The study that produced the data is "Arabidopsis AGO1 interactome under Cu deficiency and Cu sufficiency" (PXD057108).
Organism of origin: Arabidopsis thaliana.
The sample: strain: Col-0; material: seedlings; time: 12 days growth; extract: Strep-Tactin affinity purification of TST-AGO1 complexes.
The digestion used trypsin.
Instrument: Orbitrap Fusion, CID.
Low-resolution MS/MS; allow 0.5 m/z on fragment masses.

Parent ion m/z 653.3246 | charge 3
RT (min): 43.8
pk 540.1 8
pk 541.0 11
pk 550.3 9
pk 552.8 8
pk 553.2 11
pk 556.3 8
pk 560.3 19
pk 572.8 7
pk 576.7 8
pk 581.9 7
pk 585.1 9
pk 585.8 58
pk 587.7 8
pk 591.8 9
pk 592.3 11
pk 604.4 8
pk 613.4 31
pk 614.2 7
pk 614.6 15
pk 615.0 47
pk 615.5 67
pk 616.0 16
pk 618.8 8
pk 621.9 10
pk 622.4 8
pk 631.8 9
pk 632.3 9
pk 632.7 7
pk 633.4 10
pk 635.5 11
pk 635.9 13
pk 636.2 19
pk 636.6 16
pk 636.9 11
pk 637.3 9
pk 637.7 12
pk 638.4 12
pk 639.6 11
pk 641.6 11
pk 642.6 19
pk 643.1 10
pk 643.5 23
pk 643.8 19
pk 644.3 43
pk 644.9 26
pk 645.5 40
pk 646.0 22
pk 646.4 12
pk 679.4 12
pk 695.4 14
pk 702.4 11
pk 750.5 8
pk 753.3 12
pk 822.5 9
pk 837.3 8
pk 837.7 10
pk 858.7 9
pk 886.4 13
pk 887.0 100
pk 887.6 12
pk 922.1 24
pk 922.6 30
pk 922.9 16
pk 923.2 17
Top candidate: unassigned
Neutral mass: 1956.952 Da